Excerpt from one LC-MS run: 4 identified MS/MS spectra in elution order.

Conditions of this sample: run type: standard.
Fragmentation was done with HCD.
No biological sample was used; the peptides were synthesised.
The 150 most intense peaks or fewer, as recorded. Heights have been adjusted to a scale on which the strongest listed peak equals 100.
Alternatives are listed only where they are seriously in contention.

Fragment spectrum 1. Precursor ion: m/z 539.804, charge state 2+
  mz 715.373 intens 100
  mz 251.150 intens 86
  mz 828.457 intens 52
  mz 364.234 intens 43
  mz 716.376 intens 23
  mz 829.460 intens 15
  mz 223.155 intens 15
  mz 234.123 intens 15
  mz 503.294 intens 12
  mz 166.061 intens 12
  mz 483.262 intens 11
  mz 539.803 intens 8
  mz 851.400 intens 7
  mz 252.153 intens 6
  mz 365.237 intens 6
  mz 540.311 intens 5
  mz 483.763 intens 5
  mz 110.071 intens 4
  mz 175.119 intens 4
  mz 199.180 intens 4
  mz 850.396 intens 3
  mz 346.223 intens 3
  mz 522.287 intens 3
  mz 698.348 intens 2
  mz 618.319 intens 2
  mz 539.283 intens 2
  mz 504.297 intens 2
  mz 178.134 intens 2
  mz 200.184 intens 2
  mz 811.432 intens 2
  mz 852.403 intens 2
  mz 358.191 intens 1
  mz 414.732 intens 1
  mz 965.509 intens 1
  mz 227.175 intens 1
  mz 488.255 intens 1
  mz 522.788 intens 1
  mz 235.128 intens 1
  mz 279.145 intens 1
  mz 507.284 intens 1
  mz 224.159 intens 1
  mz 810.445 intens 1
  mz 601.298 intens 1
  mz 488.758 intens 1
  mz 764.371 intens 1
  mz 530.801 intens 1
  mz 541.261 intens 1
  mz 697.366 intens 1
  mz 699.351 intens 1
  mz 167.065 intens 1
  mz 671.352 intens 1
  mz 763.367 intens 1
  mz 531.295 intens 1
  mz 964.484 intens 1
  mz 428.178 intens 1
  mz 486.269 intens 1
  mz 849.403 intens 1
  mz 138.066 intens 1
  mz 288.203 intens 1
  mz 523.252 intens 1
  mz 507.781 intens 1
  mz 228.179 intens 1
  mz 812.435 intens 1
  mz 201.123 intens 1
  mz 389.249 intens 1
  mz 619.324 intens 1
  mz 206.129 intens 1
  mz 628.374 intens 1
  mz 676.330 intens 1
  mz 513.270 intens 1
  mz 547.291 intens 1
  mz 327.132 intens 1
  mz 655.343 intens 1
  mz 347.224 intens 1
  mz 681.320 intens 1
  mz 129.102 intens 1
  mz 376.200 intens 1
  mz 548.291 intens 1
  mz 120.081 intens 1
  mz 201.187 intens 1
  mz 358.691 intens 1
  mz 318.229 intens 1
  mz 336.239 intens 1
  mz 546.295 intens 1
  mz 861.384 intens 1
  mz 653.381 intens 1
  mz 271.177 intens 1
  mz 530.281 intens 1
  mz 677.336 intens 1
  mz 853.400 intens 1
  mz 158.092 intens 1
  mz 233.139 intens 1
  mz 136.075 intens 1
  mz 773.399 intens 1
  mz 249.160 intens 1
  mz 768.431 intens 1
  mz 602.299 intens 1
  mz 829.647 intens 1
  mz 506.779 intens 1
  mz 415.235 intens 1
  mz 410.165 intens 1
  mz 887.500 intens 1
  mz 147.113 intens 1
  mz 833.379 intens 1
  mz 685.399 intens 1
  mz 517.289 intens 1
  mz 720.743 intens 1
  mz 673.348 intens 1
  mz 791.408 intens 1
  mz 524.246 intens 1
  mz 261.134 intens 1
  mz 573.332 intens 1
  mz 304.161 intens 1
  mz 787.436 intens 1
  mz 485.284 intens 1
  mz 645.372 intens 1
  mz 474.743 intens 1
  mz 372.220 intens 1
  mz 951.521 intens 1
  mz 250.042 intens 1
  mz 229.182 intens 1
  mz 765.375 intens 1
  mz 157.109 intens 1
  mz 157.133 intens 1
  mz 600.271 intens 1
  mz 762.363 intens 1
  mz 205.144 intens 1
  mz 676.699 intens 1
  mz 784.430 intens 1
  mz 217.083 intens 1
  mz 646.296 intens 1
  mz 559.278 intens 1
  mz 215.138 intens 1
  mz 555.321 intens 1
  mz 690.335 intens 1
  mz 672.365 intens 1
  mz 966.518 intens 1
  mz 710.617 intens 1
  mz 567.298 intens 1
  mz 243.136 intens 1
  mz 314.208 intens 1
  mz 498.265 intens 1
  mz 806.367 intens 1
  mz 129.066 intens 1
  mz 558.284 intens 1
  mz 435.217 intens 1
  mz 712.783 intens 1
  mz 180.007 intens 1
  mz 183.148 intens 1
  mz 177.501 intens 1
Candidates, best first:
  LHLPDNTLR (confidence 99%)
Peak annotations: 110.07 Imm-H, 157.11 y1-H2O, 158.09 y1-NH3, 175.12 y1, 215.14 int. TL, 223.16 a2, 224.16 a2 13C, 233.14 b2-H2O, 251.15 b2, 252.15 b2 13C, 271.18 y2-NH3, 288.20 y2, 327.13 int. PDN, 336.24 a3, 346.22 b3-H2O, 347.22 b3-H2O 13C, 358.19 y6 2+, 358.69 y6 2+ 13C, 364.23 b3, 365.24 b3 13C, 372.22 y3-NH3, 389.25 y3, 414.73 y7 2+, 415.24 y7 2+ 13C, 428.18 int. PDNT, 474.74 y8-NH3 2+, 483.26 y8 2+, 483.76 y8 2+ 13C, 485.28 y4-H2O, 486.27 y4-NH3, 503.29 y4, 504.30 y4 13C, 530.80 parent-H2O 2+, 531.30 parent-NH3 2+, 539.80 parent 2+, 541.26 int. PDNTL, 601.30 y5-NH3, 602.30 y5-NH3 13C, 618.32 y5, 619.32 y5 13C, 697.37 y6-H2O, 698.35 y6-NH3, 699.35 y6-NH3 13C, 715.37 y6, 716.38 y6 13C, 773.40 b7-H2O, 791.41 b7, 810.45 y7-H2O, 811.43 y7-NH3, 812.44 y7-NH3 13C, 828.46 y7, 829.46 y7 13C, 965.51 y8, 966.52 y8 13C

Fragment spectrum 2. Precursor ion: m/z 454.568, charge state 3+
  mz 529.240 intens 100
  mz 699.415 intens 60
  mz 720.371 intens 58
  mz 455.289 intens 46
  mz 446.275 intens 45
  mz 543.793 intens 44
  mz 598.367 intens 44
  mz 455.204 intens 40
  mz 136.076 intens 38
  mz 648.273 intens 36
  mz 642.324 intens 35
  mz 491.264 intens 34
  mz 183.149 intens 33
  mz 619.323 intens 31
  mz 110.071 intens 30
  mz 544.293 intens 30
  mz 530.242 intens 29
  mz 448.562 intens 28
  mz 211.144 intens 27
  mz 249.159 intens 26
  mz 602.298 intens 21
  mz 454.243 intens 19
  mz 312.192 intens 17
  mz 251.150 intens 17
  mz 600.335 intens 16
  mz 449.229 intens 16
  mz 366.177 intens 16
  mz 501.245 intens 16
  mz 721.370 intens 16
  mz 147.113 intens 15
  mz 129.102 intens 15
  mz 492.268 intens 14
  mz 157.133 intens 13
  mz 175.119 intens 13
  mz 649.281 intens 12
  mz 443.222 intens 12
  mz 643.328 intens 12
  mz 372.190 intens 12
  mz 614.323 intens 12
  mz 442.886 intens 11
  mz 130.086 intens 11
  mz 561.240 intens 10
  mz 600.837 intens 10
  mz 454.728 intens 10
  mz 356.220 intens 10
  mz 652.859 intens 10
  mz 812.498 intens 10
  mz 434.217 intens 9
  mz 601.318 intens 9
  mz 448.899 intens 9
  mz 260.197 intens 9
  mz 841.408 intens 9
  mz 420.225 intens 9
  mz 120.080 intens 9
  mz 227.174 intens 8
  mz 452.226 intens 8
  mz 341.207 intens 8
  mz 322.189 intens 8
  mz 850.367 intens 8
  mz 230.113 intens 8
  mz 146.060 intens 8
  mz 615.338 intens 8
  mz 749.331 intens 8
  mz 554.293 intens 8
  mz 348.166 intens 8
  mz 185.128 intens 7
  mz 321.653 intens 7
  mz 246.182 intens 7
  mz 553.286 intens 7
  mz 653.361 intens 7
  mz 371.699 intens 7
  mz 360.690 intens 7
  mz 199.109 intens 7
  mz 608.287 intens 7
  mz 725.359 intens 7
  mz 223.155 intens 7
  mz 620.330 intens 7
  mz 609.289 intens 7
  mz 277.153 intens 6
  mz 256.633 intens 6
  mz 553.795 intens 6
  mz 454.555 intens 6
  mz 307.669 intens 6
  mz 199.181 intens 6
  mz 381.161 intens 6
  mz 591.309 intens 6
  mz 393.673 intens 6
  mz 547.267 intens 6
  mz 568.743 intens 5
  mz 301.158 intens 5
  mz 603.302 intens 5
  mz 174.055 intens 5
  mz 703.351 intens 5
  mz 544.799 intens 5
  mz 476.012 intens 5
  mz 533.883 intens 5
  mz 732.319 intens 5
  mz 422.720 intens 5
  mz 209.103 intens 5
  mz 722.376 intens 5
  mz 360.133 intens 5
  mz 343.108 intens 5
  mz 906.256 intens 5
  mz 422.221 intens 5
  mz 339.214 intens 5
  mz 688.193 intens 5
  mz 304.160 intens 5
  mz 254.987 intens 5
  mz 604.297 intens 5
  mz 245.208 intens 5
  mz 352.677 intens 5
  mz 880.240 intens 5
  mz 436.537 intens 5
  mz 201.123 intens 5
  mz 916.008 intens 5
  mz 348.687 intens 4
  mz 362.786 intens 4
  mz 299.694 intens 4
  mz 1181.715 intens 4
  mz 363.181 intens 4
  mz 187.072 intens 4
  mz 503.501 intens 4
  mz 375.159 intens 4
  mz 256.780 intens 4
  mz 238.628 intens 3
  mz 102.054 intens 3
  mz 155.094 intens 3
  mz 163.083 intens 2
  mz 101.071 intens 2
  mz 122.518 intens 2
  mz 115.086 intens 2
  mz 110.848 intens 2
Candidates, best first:
  HLDYITQAC(+57.02)LK (confidence 99%)
Peak annotations: 101.07 Imm-Q, 110.07 Imm-H, 129.10 y1-H2O, 130.09 y1-NH3, 136.08 Imm-Y, 147.11 y1, 223.16 a2, 251.15 b2, 260.20 y2, 348.17 b3-H2O, 360.13 int. QAC(+57.02), 360.69 y6 2+, 363.18 b6-H2O 2+, 366.18 b3, 372.19 b6 2+, 420.23 y3, 448.56 parent-H2O 3+, 448.90 parent-H2O 3+ 13C, 491.26 y4, 492.27 y4 13C, 501.25 a4, 529.24 b4, 530.24 b4 13C, 547.27 y9-H2O 2+, 602.30 y5-NH3, 603.30 y5-NH3 13C, 619.32 y5, 620.33 y5 13C, 642.32 b5, 643.33 b5 13C, 703.35 y6-NH3, 720.37 y6, 721.37 y6 13C, 722.38 y6 13C2, 725.36 b6-H2O

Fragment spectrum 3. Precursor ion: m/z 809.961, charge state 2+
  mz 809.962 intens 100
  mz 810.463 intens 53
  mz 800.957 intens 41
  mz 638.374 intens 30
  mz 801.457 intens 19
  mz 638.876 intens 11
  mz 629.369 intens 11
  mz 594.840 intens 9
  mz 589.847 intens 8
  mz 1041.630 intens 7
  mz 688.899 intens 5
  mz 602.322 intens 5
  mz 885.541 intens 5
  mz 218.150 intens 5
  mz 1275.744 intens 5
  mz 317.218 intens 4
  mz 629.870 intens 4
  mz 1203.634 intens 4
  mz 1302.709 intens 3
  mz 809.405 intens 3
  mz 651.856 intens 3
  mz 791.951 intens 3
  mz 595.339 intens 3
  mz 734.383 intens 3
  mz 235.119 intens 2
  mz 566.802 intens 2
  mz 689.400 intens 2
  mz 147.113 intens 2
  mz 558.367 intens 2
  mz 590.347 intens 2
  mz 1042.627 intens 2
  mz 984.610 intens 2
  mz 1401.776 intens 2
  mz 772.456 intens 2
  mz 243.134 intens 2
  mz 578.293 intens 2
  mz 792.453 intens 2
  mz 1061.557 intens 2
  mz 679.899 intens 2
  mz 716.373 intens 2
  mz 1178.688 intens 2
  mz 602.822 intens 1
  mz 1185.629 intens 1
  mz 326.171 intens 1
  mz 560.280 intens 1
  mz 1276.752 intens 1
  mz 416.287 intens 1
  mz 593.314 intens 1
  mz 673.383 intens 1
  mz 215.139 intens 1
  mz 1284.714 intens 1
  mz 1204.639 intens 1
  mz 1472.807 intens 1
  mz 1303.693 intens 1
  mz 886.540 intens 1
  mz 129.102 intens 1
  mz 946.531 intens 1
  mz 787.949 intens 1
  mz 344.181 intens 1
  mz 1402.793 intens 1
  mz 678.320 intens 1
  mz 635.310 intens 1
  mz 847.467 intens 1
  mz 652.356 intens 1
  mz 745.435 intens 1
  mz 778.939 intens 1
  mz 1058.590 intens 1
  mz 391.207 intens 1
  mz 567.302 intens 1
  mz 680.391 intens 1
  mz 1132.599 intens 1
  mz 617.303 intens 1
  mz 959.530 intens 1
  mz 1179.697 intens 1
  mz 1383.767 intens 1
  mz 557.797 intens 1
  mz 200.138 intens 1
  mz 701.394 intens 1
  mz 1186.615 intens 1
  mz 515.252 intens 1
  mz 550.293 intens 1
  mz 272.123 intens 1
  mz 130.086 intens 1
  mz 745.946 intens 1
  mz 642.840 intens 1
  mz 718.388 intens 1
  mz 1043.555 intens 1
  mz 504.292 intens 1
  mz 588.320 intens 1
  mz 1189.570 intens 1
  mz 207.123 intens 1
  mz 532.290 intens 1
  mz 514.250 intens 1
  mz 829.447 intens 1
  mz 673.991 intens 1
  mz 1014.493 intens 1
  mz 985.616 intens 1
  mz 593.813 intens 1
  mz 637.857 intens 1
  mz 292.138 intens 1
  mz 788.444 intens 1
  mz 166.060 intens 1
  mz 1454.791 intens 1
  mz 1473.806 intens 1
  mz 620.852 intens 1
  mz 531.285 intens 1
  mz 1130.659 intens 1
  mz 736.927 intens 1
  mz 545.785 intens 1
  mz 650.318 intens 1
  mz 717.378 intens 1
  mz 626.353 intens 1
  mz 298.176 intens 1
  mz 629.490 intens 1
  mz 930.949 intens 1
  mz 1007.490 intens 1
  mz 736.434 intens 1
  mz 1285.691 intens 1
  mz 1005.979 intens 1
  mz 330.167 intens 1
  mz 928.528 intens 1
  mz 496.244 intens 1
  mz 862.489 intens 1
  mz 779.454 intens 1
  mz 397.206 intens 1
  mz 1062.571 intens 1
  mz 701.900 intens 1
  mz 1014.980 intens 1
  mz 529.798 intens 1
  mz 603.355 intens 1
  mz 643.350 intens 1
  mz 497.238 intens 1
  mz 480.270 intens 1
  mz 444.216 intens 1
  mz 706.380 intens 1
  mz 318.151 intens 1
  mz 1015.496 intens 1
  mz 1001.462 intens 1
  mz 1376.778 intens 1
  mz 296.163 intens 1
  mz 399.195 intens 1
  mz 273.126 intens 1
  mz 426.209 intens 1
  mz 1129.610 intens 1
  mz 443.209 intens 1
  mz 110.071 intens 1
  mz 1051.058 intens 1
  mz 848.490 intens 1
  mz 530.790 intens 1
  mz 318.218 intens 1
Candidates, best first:
  ELTPHGVLVDAAVVAK (confidence 99%)
Peak annotations: 110.07 Imm-H, 129.10 y1-H2O, 130.09 y1-NH3, 147.11 y1, 200.14 y2-H2O, 207.12 int. PH-CO, 215.14 a2, 218.15 y2, 235.12 int. PH, 243.13 b2, 292.14 int. PHG, 317.22 y3, 318.22 y3 13C, 326.17 b3-H2O, 344.18 b3, 391.21 int. PHGV, 416.29 y4, 504.29 int. PHGVL, 531.29 b10 2+, 557.80 b11-H2O 2+, 560.28 b5-H2O, 566.80 b11 2+, 567.30 b11 2+ 13C, 578.29 b5, 589.85 y12 2+, 590.35 y12 2+ 13C, 593.31 b12-H2O 2+, 593.81 b12-H2O 2+ 13C, 602.32 b12 2+, 602.82 b12 2+ 13C, 617.30 b6-H2O, 629.37 y13-H2O 2+, 629.87 y13-H2O 2+ 13C, 635.31 b6, 638.37 y13 2+, 638.88 y13 2+ 13C, 651.86 b13 2+, 652.36 b13 2+ 13C, 673.38 y7, 679.90 y14-H2O 2+, 680.39 y14-NH3 2+, 688.90 y14 2+, 689.40 y14 2+ 13C, 701.39 b14 2+, 701.90 b14 2+ 13C, 716.37 b7-H2O, 717.38 b7-H2O 13C, 734.38 b7, 736.43 y15-H2O 2+, 736.93 y15-NH3 2+, 745.44 y15 2+, 772.46 y8, 800.96 parent-H2O 2+, 801.46 parent-H2O 2+ 13C, 809.96 parent 2+, 810.46 parent 2+ 13C, 847.47 b8, 885.54 y9, 886.54 y9 13C, 928.53 b9-H2O, 946.53 b9, 984.61 y10, 985.62 y10 13C, 1041.63 y11, 1042.63 y11 13C, 1043.56 b10-H2O, 1061.56 b10, 1132.60 b11, 1178.69 y12, 1179.70 y12 13C, 1185.63 b12-H2O, 1203.63 b12, 1204.64 b12 13C, 1275.74 y13, 1276.75 y13 13C, 1302.71 b13, 1376.78 y14, 1383.77 b14-H2O, 1401.78 b14, 1454.79 b15-H2O, 1472.81 b15, 1473.81 b15 13C

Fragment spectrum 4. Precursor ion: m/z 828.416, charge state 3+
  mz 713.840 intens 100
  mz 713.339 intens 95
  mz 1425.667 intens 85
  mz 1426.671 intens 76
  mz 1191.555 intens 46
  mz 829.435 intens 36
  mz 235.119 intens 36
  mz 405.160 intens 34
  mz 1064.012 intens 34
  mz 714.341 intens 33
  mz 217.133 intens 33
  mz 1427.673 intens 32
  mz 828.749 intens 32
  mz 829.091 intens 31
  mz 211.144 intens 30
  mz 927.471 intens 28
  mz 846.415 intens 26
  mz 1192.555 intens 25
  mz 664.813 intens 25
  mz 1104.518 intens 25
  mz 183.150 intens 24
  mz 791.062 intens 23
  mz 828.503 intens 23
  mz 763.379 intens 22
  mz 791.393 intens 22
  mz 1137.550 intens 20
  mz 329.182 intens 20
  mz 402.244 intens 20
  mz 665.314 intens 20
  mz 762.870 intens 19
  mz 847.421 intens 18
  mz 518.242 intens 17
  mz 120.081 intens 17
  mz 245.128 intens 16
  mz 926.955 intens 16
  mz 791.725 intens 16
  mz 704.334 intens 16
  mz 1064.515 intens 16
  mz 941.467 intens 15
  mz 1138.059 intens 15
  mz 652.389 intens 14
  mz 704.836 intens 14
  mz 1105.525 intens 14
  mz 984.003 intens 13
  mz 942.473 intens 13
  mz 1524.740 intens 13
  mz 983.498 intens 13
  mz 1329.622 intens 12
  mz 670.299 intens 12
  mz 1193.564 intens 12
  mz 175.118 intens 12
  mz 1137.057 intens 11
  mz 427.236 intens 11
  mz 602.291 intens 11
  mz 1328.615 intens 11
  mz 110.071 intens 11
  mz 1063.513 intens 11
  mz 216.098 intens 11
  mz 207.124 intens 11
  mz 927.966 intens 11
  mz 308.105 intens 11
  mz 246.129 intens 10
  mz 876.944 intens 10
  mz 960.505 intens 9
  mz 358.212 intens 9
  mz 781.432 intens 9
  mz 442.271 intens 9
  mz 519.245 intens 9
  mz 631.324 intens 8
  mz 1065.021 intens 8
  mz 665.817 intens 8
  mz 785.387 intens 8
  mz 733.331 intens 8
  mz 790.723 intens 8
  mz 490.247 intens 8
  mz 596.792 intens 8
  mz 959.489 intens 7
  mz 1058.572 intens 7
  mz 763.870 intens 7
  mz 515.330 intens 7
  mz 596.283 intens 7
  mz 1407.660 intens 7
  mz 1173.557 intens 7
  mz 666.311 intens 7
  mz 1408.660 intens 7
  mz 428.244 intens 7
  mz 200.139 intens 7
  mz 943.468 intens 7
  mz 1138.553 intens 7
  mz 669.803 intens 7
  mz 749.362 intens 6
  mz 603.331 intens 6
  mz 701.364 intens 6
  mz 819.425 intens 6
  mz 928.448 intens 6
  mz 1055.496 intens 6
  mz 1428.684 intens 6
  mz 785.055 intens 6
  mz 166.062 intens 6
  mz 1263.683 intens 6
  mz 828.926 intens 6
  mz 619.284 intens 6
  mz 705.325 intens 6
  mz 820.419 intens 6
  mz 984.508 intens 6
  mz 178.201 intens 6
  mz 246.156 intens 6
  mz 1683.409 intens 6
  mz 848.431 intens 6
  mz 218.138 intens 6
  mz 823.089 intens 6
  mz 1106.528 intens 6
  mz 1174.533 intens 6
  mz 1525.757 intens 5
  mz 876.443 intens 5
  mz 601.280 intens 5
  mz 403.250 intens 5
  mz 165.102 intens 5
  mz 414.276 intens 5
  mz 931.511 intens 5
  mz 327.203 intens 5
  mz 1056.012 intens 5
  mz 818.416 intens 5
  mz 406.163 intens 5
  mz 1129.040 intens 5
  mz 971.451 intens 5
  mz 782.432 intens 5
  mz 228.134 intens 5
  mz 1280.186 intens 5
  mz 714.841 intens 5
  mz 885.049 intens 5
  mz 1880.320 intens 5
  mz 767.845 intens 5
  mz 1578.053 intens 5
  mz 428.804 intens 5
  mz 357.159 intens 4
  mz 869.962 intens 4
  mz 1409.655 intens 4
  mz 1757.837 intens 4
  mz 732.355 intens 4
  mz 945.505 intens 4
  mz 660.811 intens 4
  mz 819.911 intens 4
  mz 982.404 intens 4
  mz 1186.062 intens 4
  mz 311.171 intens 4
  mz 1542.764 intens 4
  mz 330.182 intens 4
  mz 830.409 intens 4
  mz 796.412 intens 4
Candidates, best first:
  LPFC(+57.02)LTNIVPHSYC(+57.02)EHIGVAR (confidence 99%)
Peak annotations: 110.07 Imm-H, 120.08 Imm-F, 175.12 y1, 183.15 a2, 200.14 int. NI-CO, 207.12 int. PH-CO, 211.14 b2, 216.10 int. TN, 217.13 int. PF-CO, 218.14 int. PF-CO 13C, 228.13 int. NI, 235.12 int. PH, 245.13 int. PF, 246.16 y2, 308.11 int. FC(+57.02), 311.17 int. LTN-H2O, 327.20 int. NIV, 329.18 int. LTN, 358.21 b3, 402.24 y4, 403.25 y4 13C, 405.16 int. PFC(+57.02), 406.16 int. PFC(+57.02) 13C, 490.25 a4, 515.33 y5, 518.24 b4, 519.25 b4 13C, 596.28 y10 2+, 603.33 a5, 631.32 b5, 652.39 y6, 664.81 y11 2+, 665.31 y11 2+ 13C, 665.82 y11 2+ 13C2, 704.33 y12-H2O 2+, 704.84 y12-H2O 2+ 13C, 713.34 y12 2+, 713.84 y12 2+ 13C, 714.34 y12 2+ 13C2, 714.84 y12 2+ 13C3, 733.33 int. PFC(+57.02)LTN, 762.87 y13 2+, 763.38 b13-NH3 2+, 781.43 y7, 782.43 y7 13C, 790.72 y20 3+, 818.42 a7, 819.43 y14 2+, 846.42 b7, 847.42 b7 13C, 848.43 b7 13C2, 876.44 y15 2+, 876.94 y15 2+ 13C, 926.96 y16 2+, 931.51 a8, 941.47 y8, 942.47 y8 13C, 943.47 y8 13C2, 959.49 b8, 983.50 y17 2+, 984.00 y17 2+ 13C, 984.51 y17 2+ 13C2, 1058.57 b9, 1063.51 y18 2+, 1104.52 y9, 1105.53 y9 13C, 1106.53 y9 13C2, 1137.06 y19 2+, 1137.55 y19 2+ 13C, 1138.06 y19 2+ 13C2, 1138.55 y19 2+ 13C3, 1173.56 y10-H2O, 1174.53 y10-NH3, 1191.56 y10, 1192.56 y10 13C, 1193.56 y10 13C2, 1328.62 y11, 1329.62 y11 13C, 1407.66 y12-H2O, 1408.66 y12-H2O 13C, 1409.66 y12-H2O 13C2, 1425.67 y12, 1426.67 y12 13C, 1427.67 y12 13C2, 1428.68 y12 13C3, 1524.74 y13, 1542.76 b13